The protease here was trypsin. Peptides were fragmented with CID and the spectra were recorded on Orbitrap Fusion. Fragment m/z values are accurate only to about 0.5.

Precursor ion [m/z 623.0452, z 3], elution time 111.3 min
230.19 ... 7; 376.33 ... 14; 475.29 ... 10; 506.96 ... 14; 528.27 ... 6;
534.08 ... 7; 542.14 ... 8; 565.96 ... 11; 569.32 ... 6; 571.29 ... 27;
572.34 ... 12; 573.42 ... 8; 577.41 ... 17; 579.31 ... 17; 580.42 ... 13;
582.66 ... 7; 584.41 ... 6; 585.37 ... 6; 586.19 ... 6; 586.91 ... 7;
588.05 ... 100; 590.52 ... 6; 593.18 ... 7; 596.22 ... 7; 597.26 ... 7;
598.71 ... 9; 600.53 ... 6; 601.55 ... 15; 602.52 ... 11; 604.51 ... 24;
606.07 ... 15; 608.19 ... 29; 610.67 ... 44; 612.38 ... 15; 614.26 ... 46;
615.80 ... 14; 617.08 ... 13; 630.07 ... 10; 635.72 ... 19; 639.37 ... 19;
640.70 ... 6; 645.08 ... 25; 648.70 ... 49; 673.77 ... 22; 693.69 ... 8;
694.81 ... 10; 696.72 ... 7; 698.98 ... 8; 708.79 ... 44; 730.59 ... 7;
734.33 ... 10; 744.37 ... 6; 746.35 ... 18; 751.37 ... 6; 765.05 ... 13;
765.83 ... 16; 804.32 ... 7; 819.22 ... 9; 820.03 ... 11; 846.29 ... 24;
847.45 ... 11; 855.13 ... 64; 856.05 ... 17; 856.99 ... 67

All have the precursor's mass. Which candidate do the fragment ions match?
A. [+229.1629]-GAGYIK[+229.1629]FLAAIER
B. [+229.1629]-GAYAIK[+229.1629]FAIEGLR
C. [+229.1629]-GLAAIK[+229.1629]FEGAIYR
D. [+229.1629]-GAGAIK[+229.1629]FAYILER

C, peptide [+229.1629]-GLAAIK[+229.1629]FEGAIYR.

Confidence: 0.99
Ion assignments: 506.96 = b6^2; 542.14 = b4; 579.31 = y5; 617.08 = p-H2O^3; 645.08 = b8^2; 673.77 = b9^2; 698.98 = y10^2; 708.79 = b10^2; 734.33 = y11^2; 765.83 = b11^2; 855.13 = y7; 856.05 = y7+i